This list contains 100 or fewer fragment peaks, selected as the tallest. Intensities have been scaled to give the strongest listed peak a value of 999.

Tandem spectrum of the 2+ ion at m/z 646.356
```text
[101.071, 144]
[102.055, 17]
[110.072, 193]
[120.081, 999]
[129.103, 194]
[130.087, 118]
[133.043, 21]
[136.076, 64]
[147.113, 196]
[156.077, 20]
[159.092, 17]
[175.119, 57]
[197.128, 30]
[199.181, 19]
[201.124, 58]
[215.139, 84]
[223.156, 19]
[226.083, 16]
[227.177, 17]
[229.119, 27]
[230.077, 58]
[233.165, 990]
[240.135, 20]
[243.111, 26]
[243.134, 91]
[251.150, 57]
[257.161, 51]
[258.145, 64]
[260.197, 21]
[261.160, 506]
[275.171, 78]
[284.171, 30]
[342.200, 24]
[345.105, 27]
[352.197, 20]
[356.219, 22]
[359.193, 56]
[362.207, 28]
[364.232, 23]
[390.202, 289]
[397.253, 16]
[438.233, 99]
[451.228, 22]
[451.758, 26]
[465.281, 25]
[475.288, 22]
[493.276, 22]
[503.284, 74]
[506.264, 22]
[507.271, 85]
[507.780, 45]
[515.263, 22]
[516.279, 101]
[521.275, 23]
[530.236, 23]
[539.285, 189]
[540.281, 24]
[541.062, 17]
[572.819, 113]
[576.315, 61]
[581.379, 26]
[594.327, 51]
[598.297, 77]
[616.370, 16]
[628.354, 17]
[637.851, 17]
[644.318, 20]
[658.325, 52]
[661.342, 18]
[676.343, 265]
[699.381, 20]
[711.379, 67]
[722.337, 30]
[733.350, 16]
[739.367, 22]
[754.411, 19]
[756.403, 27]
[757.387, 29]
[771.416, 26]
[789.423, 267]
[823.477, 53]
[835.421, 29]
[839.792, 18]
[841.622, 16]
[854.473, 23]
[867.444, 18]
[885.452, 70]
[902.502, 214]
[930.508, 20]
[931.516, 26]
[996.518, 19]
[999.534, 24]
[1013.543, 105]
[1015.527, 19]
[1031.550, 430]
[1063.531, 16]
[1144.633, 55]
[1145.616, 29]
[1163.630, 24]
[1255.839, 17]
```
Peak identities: y1 +K (147.113); y2 +Q (275.171); y3 +Y (438.233); y4 +T (539.285); y5 +H (676.343); y6 +L (789.423); y7 +I (902.502); y7++ (451.758); y8 +E (1031.550); y8++ (516.279); y9 +L (1144.633); y9++ (572.819); b2 +FL (261.160); b3 +E (390.202); b4 +I (503.284); b5 +L (616.370); b7 +HT (854.473); y1-H2O (129.103); y1-NH3 (130.087); y2-H2O (257.161); y2-NH3 (258.145); y4-H2O (521.275); y5-H2O (658.325); y6-H2O (771.416); y8-H2O (1013.543); y8-H2O++ (507.271); b8-H2O (999.534); a2 (233.165); a3 (362.207); a4 (475.288); internal-IL-CO (199.181); internal-LE-CO (215.139); internal-LH-CO (223.156); internal-IL (227.177); internal-LE (243.134); internal-LH (251.150); internal-LHT (352.197); internal-LEI (356.219); internal-ILH (364.232); internal-ILHT (465.281); internal-EILH (493.276); internal-LHTY (515.263); internal-HTYQ (530.236); immonium Q (101.071); immonium E (102.055); immonium H (110.072); immonium F (120.081); immonium Y (136.076)
Best match: FLEILHTYQK [very strong]
Elemental formula: C62H94N14O16
Calculated monoisotopic mass: 1290.6972 Da
Matched intensity: 81%
Backbone bonds with an ion: 9 of 9
Measured neutral mass: 1290.697 Da
Residues the ladder does not order: none

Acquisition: Derived from Homo sapiens. Conditions of this sample: run type: fraction series; strain: Hep3B; material: cells; health: hepatocellular carcinoma; method: Q Exactive, data-dependent LC-MS/MS; fraction: fraction 17. Precursors were fragmented using HCD.